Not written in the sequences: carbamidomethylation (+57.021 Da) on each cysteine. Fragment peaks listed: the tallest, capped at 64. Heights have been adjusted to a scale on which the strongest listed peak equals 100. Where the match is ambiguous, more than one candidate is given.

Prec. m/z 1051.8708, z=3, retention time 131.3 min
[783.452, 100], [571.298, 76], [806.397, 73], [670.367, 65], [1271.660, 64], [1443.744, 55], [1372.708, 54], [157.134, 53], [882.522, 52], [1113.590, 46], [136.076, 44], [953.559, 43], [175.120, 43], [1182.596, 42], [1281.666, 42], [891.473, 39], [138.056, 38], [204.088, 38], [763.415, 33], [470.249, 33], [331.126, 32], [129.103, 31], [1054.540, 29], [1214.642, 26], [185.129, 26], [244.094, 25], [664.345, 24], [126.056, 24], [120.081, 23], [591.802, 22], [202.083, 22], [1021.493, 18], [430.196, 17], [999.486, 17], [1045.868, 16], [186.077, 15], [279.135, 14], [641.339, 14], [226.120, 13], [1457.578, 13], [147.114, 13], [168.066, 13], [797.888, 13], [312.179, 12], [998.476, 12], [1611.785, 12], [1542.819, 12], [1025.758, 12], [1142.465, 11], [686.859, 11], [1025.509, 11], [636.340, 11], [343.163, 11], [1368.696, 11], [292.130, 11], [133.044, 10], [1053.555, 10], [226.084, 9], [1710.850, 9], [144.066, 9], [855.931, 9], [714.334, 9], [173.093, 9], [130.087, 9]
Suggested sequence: AIADGVHVQYQVSNEVATGTCAVLVTGTHR, confident
PTMs: only the fixed ones; Chemical formula: C134H217N41O45S; Calculated monoisotopic mass: 3152.5673 Da; Mass error: +7.4 ppm; Intensity explained: 79%; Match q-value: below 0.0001; Species: Bombyx mori; Observed mass: 3152.591 Da
Identified fragments:
  133.04 imm. C(cam)
  136.08 imm. Y
  157.13 a2
  173.09 int(AT)
  175.12 y1
  185.13 b2
  202.08 int(SN)
  226.08 int(NE-H2O)
  244.09 int(NE)
  292.13 int(QY)
  312.18 y2
  331.13 int(SNE)
  343.16 int(NEV)
  430.20 int(VSNE)
  470.25 y4
  571.30 y5
  591.80 b11 2+
  641.34 b12 2+
  664.35 b7
  670.37 y6
  686.86 y13 2+
  763.42 b8
  783.45 y7
  797.89 b15-NH3 2+
  806.40 b15 2+
  855.93 b16 2+
  882.52 y8
  891.47 b9
  953.56 y9
  1045.87 prec-H2O 3+
  1054.54 b10
  1113.59 y10
  1182.60 b11
  1214.64 y11
  1271.66 y12
  1281.67 b12
  1368.70 b13
  1372.71 y13
  1443.74 y14
  1542.82 y15
  1611.79 b15
  1710.85 b16

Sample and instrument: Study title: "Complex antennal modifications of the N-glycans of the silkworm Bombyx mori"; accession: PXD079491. The biological source of the sample is Bombyx mori. Digestion protease: trypsin. Fragmentation by HCD; spectra measured on Q Exactive HF.